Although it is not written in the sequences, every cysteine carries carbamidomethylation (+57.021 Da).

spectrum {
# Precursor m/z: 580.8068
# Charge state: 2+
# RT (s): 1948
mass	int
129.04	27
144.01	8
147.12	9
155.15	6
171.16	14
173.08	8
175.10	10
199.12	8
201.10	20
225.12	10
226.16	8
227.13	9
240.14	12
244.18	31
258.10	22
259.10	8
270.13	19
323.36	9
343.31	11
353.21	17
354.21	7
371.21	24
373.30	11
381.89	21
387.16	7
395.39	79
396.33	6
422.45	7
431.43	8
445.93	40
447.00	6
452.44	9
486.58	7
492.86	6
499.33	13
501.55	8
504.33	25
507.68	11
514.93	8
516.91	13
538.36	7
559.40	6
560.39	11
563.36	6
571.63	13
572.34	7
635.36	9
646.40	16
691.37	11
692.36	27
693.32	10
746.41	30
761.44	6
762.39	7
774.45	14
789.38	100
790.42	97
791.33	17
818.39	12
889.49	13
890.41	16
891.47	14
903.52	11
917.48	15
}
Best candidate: GAEEQFRVPK (99%)
Elemental formula: C51H81N15O16
Monoisotopic mass: 1159.5986 Da
Mass error: +0.4 ppm
Share of listed intensity explained: 23%
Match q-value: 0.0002
Fragment matches:
244.18  y2
129.04  b2
258.10  b3
646.40  y5
917.48  b8
774.45  y6
889.49  a8
516.91  y8²⁺
499.33  y4
240.14  b3-H2O
818.39  b7
343.31  y3
903.52  y7
147.12  y1
227.13  y2-NH3
452.44  y7²⁺
387.16  b4

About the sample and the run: Organisms in this study: Rhizobium sp. Leaf68 and Sphingomonas sp. Leaf257. Cleaved with trypsin. MS2 spectra: HCD, acquired on Orbitrap Fusion. Fragment m/z values are accurate only to about 0.5.